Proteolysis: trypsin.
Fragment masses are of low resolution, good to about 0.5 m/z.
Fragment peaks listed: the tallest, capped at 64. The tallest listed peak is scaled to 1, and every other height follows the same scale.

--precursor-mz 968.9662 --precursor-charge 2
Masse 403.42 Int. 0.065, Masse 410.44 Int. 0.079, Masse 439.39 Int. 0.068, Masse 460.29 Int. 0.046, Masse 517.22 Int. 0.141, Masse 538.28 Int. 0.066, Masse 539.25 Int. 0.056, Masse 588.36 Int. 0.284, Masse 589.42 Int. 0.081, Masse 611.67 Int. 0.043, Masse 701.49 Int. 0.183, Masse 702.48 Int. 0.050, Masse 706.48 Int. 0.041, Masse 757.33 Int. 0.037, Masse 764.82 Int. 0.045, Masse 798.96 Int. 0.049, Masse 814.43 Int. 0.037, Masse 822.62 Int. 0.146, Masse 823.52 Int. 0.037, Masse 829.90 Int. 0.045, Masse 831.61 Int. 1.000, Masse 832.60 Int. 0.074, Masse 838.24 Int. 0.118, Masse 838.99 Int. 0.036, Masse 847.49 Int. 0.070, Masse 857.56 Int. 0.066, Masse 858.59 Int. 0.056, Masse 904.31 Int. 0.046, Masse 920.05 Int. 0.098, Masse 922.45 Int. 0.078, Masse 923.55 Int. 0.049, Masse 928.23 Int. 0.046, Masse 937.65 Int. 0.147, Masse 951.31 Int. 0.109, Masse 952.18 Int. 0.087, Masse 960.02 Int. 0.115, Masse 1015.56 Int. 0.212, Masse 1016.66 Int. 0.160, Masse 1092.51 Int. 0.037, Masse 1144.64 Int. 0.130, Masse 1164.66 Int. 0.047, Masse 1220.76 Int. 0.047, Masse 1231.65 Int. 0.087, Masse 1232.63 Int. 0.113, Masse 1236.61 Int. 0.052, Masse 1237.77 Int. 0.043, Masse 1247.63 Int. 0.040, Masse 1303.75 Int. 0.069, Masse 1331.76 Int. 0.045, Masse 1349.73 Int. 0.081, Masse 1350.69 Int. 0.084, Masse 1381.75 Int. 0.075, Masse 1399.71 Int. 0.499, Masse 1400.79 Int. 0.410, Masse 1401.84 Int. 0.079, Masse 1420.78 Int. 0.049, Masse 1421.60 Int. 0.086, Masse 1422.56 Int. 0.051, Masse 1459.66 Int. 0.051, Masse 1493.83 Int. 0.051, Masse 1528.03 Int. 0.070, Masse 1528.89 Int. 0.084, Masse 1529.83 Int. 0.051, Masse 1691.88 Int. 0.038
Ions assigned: {"y4": 460.29, "y5 +G": 517.22, "y6 +A": 588.36, "y7 +I": 701.49, "y9 +GV": 857.56, "y11 +GT": 1015.56, "y12 +E": 1144.64, "y13 +S": 1231.65, "y15 +PA": 1399.71, "y17^2 +M[Oxidation]Q": 838.24, "b4": 538.28, "b6 +PA": 706.48, "b8 +SE": 922.45, "b12": 1236.61, "b13 +I": 1349.73, "b14 +A": 1420.78, "y15-H2O": 1381.75, "b8-H2O": 904.31, "b13-H2O": 1331.76, "b15-H2O": 1459.66, "parent-H2O^2": 960.02, "y6 13C": 589.42, "y7 13C": 702.48, "b8 13C": 923.55, "y11 13C": 1016.66, "b12 13C": 1237.77, "b13 13C": 1350.69, "y15 13C": 1400.79}
Matches:
1) VYM[Oxidation]QPASEGTGVIAGGPMR: confident
Elemental formula: C82H133N23O27S2; Calculated mass: 1935.9183 Da; Matched intensity: 50%; Neutral mass: 1935.918 Da; Order not fixed by the main ion series: V1-Y2, M3-Q4, P5-A6, G9-T10, G11-V12, G16-R19